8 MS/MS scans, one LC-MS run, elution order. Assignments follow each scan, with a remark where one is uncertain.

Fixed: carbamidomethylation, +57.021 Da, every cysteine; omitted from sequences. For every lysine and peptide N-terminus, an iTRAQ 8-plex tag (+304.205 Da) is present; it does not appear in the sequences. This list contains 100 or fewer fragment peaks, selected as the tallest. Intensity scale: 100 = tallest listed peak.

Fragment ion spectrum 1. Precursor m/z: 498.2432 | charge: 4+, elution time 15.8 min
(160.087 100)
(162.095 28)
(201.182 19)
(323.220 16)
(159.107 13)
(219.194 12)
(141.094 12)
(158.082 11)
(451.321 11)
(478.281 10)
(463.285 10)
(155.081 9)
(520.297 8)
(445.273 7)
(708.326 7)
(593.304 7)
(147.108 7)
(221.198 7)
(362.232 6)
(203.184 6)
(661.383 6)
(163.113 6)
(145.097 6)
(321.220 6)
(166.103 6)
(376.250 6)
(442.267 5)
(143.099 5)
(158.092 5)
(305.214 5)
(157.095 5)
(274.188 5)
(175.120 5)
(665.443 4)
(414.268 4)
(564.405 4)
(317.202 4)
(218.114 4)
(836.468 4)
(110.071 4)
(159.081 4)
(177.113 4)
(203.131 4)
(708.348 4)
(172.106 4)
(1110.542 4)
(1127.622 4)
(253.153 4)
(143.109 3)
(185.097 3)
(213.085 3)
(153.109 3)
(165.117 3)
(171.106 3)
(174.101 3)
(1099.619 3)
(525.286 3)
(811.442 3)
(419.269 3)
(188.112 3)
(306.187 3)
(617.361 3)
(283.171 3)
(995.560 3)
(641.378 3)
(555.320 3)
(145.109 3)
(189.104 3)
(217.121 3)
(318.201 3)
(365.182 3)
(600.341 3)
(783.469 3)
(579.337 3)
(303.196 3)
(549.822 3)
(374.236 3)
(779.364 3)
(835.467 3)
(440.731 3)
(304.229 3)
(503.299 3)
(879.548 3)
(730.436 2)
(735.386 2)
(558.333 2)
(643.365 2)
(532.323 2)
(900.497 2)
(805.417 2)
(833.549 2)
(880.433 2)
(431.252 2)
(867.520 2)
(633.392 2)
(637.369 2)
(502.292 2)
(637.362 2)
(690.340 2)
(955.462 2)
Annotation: no assignments
Best match: no reliable match

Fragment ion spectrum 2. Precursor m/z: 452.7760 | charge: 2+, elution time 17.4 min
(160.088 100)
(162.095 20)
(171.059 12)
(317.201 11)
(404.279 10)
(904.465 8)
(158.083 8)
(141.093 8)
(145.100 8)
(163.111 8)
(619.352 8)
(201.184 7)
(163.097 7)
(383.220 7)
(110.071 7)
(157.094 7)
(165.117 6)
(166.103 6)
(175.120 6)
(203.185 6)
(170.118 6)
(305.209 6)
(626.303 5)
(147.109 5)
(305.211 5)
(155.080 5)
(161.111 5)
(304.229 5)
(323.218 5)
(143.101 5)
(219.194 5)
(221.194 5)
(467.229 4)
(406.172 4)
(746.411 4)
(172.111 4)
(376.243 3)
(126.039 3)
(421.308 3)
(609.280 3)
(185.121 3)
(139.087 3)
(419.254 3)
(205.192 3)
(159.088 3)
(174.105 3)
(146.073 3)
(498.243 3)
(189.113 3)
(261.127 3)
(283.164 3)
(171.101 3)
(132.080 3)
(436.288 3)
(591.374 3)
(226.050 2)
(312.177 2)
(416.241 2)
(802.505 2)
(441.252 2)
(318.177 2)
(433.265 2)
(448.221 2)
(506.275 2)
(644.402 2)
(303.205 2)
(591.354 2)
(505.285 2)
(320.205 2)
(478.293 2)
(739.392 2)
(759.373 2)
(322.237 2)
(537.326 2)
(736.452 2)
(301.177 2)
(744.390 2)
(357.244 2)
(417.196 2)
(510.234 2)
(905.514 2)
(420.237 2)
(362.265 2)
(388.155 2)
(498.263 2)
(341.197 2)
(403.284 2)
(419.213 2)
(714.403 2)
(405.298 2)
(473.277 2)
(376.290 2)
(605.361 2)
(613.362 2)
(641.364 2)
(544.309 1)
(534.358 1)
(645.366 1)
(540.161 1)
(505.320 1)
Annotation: no assignments
Best match: unknown

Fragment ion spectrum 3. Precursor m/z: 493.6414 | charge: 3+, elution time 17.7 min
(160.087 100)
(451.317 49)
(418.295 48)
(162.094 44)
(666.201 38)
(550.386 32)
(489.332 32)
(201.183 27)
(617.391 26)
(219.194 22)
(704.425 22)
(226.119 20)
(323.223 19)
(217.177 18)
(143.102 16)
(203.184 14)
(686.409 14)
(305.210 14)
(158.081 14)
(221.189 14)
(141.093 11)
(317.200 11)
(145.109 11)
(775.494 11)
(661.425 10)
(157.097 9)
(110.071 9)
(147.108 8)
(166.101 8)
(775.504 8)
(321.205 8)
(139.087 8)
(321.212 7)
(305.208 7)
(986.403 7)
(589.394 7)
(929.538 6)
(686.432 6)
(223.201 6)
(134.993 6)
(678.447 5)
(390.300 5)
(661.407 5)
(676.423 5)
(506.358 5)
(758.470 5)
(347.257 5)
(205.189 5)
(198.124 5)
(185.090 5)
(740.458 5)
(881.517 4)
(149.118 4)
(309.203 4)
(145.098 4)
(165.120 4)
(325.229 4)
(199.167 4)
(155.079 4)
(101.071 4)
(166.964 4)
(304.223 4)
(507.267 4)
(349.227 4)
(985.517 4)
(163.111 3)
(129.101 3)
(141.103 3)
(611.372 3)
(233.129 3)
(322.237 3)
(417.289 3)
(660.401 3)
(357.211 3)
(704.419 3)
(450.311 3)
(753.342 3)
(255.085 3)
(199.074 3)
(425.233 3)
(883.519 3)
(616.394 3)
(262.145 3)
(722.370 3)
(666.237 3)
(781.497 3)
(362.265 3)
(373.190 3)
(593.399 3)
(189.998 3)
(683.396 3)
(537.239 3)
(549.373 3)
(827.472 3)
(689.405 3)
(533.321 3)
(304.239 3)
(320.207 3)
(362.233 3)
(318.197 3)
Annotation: 451.317 (y1), 418.295 (b1), 550.386 (y2), 489.332 (b2), 617.391 (b3), 704.425 (b4), 686.409 (b4-H2O), 305.210 (whole tag), 775.494 (y4), 661.425 (y3-NH3), 589.394 (a3), 929.538 (b6), 678.447 (y3), 390.300 (a1), 676.423 (a4), 758.470 (y4-NH3), 101.071 (immonium Q)
Best match: LAQSPQVK [0.99]

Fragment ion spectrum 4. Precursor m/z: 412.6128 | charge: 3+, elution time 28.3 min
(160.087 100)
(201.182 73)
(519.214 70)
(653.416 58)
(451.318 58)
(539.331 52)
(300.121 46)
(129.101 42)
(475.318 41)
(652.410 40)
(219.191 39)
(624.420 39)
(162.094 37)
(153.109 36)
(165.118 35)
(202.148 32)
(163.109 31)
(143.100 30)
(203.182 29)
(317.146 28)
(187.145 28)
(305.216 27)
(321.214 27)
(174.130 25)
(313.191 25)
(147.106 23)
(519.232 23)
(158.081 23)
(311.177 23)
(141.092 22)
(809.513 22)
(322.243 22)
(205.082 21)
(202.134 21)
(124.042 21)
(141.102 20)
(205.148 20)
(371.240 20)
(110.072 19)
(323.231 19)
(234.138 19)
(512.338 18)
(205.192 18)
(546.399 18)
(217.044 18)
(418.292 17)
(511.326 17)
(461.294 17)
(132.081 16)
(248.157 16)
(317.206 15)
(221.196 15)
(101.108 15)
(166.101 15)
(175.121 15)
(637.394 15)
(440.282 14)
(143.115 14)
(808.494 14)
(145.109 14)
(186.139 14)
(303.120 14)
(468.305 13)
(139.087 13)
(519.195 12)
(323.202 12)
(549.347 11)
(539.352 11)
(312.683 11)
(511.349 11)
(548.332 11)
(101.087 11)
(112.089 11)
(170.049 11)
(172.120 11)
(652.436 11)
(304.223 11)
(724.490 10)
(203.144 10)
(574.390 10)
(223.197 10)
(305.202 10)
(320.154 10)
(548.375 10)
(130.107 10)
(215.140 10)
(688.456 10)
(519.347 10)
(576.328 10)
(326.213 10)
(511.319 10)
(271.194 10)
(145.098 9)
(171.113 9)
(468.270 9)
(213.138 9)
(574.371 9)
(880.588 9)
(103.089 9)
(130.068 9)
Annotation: no assignments
Best match: unidentified

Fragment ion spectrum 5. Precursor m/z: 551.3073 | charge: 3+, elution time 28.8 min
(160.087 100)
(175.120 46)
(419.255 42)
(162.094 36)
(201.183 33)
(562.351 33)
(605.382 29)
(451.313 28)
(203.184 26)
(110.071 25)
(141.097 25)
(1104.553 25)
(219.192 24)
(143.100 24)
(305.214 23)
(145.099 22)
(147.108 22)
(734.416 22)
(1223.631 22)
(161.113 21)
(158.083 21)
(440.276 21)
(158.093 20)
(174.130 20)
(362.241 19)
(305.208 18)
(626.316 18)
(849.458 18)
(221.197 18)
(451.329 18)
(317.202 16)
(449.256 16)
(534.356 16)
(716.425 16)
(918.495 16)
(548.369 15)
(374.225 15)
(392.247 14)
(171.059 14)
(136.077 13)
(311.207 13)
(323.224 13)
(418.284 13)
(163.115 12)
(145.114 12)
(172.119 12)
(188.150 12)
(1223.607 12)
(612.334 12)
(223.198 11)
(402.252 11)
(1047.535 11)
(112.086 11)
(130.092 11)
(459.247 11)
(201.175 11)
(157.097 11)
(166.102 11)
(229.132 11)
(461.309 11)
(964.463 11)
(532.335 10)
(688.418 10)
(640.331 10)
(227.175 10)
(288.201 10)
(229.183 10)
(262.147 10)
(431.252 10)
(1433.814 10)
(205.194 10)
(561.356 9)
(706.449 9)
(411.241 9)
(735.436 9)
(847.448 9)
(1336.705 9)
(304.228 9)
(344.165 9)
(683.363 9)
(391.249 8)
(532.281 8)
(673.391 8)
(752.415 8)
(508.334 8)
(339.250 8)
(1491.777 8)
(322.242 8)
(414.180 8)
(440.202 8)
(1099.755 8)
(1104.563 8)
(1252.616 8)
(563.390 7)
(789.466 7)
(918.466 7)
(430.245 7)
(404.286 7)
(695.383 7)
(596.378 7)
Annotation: 175.120 (y1), 419.255 (b1), 605.382 (y5), 305.214 (whole tag), 734.416 (y6), 158.093 (y1-NH3), 626.316 (b8++), 849.458 (y7), 918.495 (b5), 1047.535 (b6), 112.086 (immonium R-NH3), 964.463 (y8), 532.335 (b2), 288.201 (y2), 1104.563 (b7)
Best match: NLRDDEGFIIR [0.99]

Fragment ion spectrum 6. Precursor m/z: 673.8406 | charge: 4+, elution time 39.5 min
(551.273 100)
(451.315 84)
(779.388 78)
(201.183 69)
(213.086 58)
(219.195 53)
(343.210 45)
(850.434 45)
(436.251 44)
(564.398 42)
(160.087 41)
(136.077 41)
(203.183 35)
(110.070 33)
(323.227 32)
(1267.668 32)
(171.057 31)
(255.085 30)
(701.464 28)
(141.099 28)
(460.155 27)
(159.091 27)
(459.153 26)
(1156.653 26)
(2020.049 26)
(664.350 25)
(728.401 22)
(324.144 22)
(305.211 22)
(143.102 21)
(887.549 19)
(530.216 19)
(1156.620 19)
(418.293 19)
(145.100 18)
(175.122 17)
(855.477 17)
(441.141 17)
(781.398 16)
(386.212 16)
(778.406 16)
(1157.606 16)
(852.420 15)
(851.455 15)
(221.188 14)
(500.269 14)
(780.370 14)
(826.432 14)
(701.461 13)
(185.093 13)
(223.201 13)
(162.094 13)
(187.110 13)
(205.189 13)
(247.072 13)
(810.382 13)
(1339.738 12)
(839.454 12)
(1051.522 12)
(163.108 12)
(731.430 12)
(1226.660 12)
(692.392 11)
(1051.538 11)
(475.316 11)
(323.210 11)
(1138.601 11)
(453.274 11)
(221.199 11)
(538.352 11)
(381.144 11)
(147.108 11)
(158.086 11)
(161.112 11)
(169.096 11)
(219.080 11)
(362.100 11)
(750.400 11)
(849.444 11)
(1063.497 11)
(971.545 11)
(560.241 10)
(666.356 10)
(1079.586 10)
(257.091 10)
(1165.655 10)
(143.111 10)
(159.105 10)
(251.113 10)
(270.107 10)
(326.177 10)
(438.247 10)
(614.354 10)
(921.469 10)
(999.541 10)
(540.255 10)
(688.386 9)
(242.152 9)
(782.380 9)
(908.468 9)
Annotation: 451.315 (y1), 136.077 (immonium Y), 110.070 (immonium H), 305.211 (whole tag), 418.293 (b1), 386.212 (b4++), 500.269 (b6++), 1339.738 (b9), 1226.660 (b8), 538.352 (y2), 971.545 (a6), 999.541 (b6)
Best match: LTHDVELNLDYEMYNSK [0.40]

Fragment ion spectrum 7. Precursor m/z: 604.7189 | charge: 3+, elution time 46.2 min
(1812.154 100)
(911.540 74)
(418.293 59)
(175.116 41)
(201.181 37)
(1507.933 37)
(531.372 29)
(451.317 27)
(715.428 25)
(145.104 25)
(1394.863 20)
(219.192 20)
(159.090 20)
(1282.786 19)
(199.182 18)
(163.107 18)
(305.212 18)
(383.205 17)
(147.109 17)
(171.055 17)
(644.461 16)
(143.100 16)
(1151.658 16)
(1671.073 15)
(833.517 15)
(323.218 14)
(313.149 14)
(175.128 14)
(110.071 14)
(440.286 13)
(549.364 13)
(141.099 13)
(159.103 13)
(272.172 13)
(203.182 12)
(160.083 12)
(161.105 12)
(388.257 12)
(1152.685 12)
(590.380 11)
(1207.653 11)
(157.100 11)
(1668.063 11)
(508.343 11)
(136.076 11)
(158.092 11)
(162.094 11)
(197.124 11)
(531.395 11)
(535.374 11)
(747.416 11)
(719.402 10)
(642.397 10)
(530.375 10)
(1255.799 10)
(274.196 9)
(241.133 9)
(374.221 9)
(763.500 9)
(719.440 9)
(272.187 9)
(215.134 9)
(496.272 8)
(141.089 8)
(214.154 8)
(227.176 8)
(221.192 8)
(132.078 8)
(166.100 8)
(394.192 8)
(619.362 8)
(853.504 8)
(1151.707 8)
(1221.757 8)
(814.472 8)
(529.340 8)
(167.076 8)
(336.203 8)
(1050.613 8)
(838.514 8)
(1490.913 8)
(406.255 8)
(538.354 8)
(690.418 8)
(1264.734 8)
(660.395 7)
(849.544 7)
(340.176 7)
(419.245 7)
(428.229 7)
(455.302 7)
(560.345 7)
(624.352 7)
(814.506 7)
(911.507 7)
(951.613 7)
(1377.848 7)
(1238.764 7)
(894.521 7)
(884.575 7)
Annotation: 911.540 (y7), 418.293 (b1), 175.116 (y1), 1507.933 (b10-NH3), 531.372 (b2), 451.317 (b5++), 715.428 (y5), 1394.863 (y11), 159.090 (immonium W), 305.212 (whole tag), 383.205 (int. PVW), 644.461 (b3), 1151.658 (y9-NH3), 549.364 (b7++), 158.092 (y1-NH3), 642.397 (b8++), 529.340 (y4), 1050.613 (y8-NH3), 1264.734 (y10-NH3), 428.229 (int. WLQ), 814.506 (y6), 1377.848 (y11-NH3), 894.521 (y7-NH3), 884.575 (b5-NH3)
Best match: LLITRPVWLQLR [0.99]

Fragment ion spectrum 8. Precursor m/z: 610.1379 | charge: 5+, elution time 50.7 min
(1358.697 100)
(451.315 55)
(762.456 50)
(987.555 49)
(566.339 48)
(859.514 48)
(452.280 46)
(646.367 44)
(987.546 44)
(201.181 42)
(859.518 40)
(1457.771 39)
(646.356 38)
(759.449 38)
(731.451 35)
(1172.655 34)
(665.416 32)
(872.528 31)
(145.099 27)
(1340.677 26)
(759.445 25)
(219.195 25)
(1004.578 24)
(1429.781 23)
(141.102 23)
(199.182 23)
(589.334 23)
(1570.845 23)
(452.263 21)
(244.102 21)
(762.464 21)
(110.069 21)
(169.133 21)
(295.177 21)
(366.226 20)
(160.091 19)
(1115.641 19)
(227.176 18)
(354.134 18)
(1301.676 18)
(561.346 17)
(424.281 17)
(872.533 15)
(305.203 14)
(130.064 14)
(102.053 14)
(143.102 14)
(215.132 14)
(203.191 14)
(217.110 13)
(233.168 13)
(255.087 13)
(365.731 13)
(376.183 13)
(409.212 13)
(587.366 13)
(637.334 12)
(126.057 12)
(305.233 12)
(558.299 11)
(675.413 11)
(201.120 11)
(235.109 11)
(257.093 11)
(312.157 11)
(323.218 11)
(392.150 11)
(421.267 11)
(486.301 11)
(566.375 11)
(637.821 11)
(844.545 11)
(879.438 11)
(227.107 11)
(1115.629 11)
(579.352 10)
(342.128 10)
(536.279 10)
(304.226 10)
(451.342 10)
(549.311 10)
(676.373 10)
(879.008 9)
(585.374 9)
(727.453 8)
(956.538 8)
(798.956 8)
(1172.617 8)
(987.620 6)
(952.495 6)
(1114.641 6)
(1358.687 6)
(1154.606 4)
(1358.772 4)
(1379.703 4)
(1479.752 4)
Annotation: 1358.697 (b10), 451.315 (y1), 987.555 (b6), 566.339 (y2), 452.280 (b1), 859.518 (y5), 1457.771 (b11), 646.356 (b3), 731.451 (a4), 1172.655 (b8), 665.416 (y3), 872.528 (b5), 1340.677 (b10-H2O), 759.445 (b4), 1429.781 (a11), 589.334 (b2), 1570.845 (b12), 762.464 (y4), 110.069 (immonium H), 295.177 (b2++), 1301.676 (b9), 561.346 (a2), 424.281 (a1), 102.053 (immonium E), 376.183 (int. IFD), 312.157 (int. PVD), 1115.629 (b7), 342.128 (int. DEP), 549.311 (y2-NH3), 1154.606 (b8-H2O)
Best match: FHGILDQGEGVLIIFDEPPVDK [0.99]

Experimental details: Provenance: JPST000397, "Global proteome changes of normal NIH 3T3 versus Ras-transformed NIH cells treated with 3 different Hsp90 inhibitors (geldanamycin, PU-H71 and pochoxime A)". Derived from Mus musculus. Conditions of this sample: material: cultured fibroblast cells; time: 24 h treatment; medium: DMEM with 10% fetal bovine serum; mixed in run: normal NIH-3T3 and Ras-transformed NIH-3T3 cells treated with vehicle (DMSO), geldanamycin, PU-H71 or pochoxime A. Proteolysis was carried out with trypsin. Source instrument: TripleTOF 5600.